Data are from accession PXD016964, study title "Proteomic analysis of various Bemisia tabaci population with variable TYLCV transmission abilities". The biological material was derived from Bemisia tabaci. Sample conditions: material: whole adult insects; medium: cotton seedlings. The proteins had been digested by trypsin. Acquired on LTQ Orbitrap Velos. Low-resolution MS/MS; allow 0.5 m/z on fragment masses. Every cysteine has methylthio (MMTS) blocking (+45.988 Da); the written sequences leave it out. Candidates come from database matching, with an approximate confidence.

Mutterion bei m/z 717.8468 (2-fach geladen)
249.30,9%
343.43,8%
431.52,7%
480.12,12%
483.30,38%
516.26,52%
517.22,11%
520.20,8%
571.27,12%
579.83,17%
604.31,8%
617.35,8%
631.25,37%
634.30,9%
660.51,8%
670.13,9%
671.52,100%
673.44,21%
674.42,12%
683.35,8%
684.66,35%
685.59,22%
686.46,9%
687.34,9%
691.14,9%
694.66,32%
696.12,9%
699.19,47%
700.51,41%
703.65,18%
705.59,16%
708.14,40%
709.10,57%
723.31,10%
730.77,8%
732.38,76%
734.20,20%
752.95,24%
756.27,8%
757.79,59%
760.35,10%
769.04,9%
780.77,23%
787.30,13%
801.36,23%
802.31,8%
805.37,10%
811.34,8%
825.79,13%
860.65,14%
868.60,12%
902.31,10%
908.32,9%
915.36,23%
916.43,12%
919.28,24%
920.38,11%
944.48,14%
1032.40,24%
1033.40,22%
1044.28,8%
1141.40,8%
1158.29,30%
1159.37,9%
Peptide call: YINENGIDPTNGK 0.99
Theoretical neutral mass: 1433.6787 Da
Mass error: +0.3 ppm
Source protein: Pre-mRNA-processing factor 19 (BEMITA_LOCUS13071, A0A9P0F8Z6)
Residues: 33-45
Organism: Bemisia tabaci
Residues the ladder does not order: Y1-I2, N3-E4, P9-K13
Peak identities: y5+ = 516.26, y6+ = 631.25, y8+ = 801.36, y9+ = 915.36, y11+ = 1158.29, y11++ = 579.83, b4+ = 520.20, b5+ = 634.30, b6+ = 691.14, b8+ = 919.28, y11-NH3+ = 1141.40, b5-NH3+ = 617.35, b7-NH3+ = 787.30, b8-NH3+ = 902.31, p-H2O++ = 709.10, y5+ isotope = 517.22, y8+ isotope = 802.31, y9+ isotope = 916.43, b8+ isotope = 920.38, y11+ isotope = 1159.37